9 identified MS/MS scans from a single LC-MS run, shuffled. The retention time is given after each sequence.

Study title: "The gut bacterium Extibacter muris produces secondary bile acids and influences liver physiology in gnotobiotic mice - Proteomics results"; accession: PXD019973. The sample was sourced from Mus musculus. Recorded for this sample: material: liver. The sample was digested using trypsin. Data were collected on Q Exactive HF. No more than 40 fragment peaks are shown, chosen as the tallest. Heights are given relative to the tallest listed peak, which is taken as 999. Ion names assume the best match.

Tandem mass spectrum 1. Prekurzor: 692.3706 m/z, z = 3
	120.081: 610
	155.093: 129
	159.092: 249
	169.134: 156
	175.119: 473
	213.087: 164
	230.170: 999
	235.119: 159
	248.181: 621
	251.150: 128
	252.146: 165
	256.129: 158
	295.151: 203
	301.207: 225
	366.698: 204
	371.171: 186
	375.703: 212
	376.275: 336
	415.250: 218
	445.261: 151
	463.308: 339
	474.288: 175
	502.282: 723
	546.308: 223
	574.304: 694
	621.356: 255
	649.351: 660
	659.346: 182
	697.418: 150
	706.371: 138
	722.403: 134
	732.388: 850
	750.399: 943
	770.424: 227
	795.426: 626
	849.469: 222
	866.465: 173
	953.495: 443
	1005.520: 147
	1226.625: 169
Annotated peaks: y1 +R = 175.119; y6 = 795.426; y7 +A = 866.465; y8 +S = 953.495; y11 +SSV = 1226.625; b1 +[TMT6plex]-A = 301.207; b2 +N = 415.250; b3 +S = 502.282; b4 +F = 649.351; b5 +T = 750.399; b6 +V = 849.469; y2-NH3 = 295.151; b5-H2O = 732.388; b8-H2O = 1005.520; a3 = 474.288; a4 = 621.356; a5 = 722.403; LH internal = 251.150; SAP internal = 256.129; PSW internal = 371.171; F immonium = 120.081; W immonium = 159.092; tag ion = 230.170
Assignment: [TMT6plex]-ANSFTVSSVSAPSWLHR (prob. 99%)
tR = 76.0 min

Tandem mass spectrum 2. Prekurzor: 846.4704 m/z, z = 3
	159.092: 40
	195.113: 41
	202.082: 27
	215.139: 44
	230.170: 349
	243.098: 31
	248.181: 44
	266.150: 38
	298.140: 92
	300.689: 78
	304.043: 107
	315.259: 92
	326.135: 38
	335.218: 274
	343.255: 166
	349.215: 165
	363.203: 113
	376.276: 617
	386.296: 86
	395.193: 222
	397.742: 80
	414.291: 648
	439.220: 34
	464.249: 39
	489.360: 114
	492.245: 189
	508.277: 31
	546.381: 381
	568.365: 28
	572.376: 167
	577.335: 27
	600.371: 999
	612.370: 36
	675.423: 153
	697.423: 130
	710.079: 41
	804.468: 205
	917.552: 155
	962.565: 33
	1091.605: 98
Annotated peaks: y1 +K[TMT6plex] = 376.276; y2 +I = 489.360; y3 +G = 546.381; y4 +E = 675.423; y5 +E = 804.468; y6 +L = 917.552; b1 +[TMT6plex]-I = 343.255; b2 +A = 414.291; b3 +W = 600.371; b4 +P = 697.423; b7 +PPA = 962.565; b8 +E = 1091.605; a1 = 315.259; a2 = 386.296; a3 = 572.376; PP internal = 195.113; GGS internal = 202.082; PPA internal = 266.150; PAE internal = 298.140; PPPA internal = 363.203; PPAE internal = 395.193; PPPAE internal = 492.245; PPAEL internal = 508.277; W immonium = 159.092; tag ion = 230.170
Assignment: [TMT6plex]-IAWPPPAELGGSGSALEEGIK[TMT6plex] (prob. 99%)
tR = 96.4 min

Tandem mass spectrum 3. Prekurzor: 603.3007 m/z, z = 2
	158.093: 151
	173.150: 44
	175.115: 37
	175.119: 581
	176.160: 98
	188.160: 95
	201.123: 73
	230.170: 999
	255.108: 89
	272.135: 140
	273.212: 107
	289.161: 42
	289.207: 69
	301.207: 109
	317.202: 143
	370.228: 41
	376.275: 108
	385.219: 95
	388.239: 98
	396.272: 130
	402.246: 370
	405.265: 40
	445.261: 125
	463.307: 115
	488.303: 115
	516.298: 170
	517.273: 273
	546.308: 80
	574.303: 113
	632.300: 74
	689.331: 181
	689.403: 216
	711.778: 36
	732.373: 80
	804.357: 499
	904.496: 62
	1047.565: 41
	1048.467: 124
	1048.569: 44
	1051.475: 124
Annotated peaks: y1 +R = 175.119; y2 +N = 289.161; y3 +L = 402.246; y4 +D = 517.273; y5 +D = 632.300; b1 +[TMT6plex]-S = 317.202; b2 +Q = 445.261; b3 +E = 574.303; b4 +D = 689.331; b5 +D = 804.357; y1-NH3 = 158.093; y2-NH3 = 272.135; y3-NH3 = 385.219; a1 = 289.207; a3 = 546.308; tag ion = 230.170
Assignment: [TMT6plex]-SQEDDLNR (prob. 99%)
tR = 26.7 min

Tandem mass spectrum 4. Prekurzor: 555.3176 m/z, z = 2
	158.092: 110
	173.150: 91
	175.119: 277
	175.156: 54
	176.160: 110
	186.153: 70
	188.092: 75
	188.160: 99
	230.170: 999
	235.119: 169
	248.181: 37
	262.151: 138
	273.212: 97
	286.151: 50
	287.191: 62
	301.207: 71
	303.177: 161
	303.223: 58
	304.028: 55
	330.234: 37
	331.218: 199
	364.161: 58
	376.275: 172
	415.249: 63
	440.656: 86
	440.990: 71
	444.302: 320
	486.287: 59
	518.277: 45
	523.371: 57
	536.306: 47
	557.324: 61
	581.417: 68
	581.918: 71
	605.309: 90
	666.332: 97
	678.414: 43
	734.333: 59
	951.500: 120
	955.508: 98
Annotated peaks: y1 +R = 175.119; y2 +Q = 303.177; y5 +PHE = 666.332; b1 +[TMT6plex]-T = 331.218; b2 +L = 444.302; b4 +PH = 678.414; y1-NH3 = 158.092; y2-NH3 = 286.151; a1 = 303.223; PHE internal = 364.161; tag ion = 230.170
Assignment: [TMT6plex]-TLPHEQR (prob. 98%)
tR = 23.2 min

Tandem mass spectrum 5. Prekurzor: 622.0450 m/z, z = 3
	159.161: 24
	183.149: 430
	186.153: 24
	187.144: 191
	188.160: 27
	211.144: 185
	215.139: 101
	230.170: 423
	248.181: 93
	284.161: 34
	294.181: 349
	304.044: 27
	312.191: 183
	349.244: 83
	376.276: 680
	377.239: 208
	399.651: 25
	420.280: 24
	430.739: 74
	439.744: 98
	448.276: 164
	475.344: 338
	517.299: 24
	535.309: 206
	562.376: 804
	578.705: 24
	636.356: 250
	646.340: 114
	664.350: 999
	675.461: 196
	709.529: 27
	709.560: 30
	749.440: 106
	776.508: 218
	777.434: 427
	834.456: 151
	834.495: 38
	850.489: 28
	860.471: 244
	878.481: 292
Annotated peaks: y1 +K[TMT6plex] = 376.276; y2 +V = 475.344; y3 +S = 562.376; y4 +I = 675.461; y5 +T = 776.508; b1 +[TMT6plex]-F = 377.239; b2 +A = 448.276; b3 +S = 535.309; b4 +E = 664.350; b5 +I = 777.434; b6 +T = 878.481; b3-H2O = 517.299; b4-H2O = 646.340; b6-H2O = 860.471; a1 = 349.244; a2 = 420.280; a4 = 636.356; a5 = 749.440; a6 = 850.489; PI-CO internal = 183.149; IT-CO internal = 187.144; PI internal = 211.144; IT internal = 215.139; ITP-H2O internal = 294.181; ITP internal = 312.191; tag ion = 230.170
Assignment: [TMT6plex]-FASEITPITISVK[TMT6plex] (prob. 99%)
tR = 91.6 min

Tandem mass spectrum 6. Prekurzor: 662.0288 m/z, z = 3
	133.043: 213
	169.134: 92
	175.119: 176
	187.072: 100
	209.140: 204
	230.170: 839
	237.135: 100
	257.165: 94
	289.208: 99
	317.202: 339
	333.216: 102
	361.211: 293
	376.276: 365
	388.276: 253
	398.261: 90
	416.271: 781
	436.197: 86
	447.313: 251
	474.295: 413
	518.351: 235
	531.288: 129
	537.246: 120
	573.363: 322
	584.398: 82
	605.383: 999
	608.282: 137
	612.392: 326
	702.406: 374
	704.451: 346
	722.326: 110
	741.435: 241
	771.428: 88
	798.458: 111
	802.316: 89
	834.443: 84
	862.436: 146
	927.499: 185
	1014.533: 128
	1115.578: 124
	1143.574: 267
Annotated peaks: y1 +K[TMT6plex] = 376.276; y2 +A = 447.313; y3 +A = 518.351; y4 +S = 605.383; y5 +V = 704.451; y14²⁺ = 834.443; b1 +[TMT6plex]-S = 317.202; b2 +V = 416.271; b4 +PV = 612.392; b5 +E = 741.435; b6 +G = 798.458; b7 +E = 927.499; b8 +S = 1014.533; b9 +E = 1143.574; b2-H2O = 398.261; a1 = 289.208; a2 = 388.276; a4 = 584.398; a9 = 1115.578; EG internal = 187.072; HV-CO internal = 209.140; HV internal = 237.135; tag ion = 230.170
Assignment: [TMT6plex]-SVPVEGESEHVSAAK[TMT6plex] (prob. 99%)
tR = 45.5 min

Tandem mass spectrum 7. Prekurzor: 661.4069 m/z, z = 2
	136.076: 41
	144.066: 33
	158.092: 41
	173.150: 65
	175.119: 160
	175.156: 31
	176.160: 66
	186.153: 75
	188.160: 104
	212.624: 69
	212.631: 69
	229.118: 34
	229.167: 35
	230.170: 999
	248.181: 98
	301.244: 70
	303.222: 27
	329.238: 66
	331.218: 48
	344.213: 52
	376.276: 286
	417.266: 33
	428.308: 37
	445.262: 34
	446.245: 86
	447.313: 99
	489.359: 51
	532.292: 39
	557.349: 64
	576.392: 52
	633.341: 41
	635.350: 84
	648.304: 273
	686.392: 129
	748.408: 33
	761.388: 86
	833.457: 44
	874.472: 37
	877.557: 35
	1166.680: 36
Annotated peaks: y1 +K[TMT6plex] = 376.276; y2 +L = 489.359; y3 +S = 576.392; y6 +STL = 877.557; b1 +[TMT6plex]-N = 344.213; b2 +T = 445.262; b3 +S = 532.292; b4 +T = 633.341; b6 +LS = 833.457; a2 = 417.266; tag ion = 230.170
Assignment: [TMT6plex]-NTSTLSLK[TMT6plex] (prob. 99%)
tR = 54.3 min

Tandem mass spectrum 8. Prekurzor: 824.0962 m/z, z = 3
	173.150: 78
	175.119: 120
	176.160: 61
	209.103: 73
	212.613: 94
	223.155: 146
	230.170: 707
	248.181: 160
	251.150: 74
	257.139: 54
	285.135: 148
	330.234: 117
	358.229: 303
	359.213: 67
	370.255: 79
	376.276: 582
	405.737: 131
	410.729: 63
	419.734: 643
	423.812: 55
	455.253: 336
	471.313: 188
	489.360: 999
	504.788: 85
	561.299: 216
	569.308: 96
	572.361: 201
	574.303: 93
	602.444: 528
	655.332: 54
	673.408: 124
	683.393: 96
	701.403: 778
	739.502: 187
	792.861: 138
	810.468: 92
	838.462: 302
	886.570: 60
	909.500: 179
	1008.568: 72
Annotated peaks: y1 +K[TMT6plex] = 376.276; y2 +L = 489.360; y3 +I = 602.444; y4 +H = 739.502; y4²⁺ = 370.255; y5 +F = 886.570; b1 +[TMT6plex]-Q = 358.229; b2 +L = 471.313; b3 +T = 572.361; b4 +E = 701.403; b5 +H = 838.462; b5²⁺ = 419.734; b6 +A = 909.500; b6²⁺ = 455.253; b7 +V = 1008.568; b7²⁺ = 504.788; b8²⁺ +E = 569.308; b10²⁺ +GD = 655.332; b12²⁺ +C[Carbamidomethyl]D = 792.861; b4-H2O = 683.393; b5-H2O²⁺ = 410.729; a1 = 330.234; a4 = 673.408; a5 = 810.468; HA internal = 209.103; HI-CO internal = 223.155; HI internal = 251.150; FH-CO internal = 257.139; FH internal = 285.135; tag ion = 230.170
Assignment: [TMT6plex]-QLTEHAVEGDC[Carbamidomethyl]DFHILK[TMT6plex] (prob. 99%)
tR = 67.8 min

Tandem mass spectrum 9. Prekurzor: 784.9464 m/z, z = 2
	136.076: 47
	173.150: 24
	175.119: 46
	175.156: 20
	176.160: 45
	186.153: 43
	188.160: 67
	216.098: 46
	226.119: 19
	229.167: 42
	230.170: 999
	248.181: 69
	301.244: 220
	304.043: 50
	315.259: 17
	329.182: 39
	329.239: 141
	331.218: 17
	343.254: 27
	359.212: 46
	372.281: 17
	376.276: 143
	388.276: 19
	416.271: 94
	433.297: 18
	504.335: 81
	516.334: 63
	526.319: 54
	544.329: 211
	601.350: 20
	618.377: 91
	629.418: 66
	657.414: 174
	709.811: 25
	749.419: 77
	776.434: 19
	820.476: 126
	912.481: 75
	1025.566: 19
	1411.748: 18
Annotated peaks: y1 +K[TMT6plex] = 376.276; y2 +Q = 504.335; y3 +N = 618.377; y4 +M = 749.419; y5 +Y = 912.481; y6 +L = 1025.566; b1 +[TMT6plex]-V = 329.239; b2 +S = 416.271; b3 +Q = 544.329; b4 +L = 657.414; b5 +Y = 820.476; y3-NH3 = 601.350; b3-H2O = 526.319; a1 = 301.244; a2 = 388.276; a3 = 516.334; a4 = 629.418; precursor-NH3²⁺ = 776.434; SQ internal = 216.098; SQL internal = 329.182; Y immonium = 136.076; tag ion = 230.170
Assignment: [TMT6plex]-VSQLYMNQK[TMT6plex] (prob. 99%)
tR = 61.2 min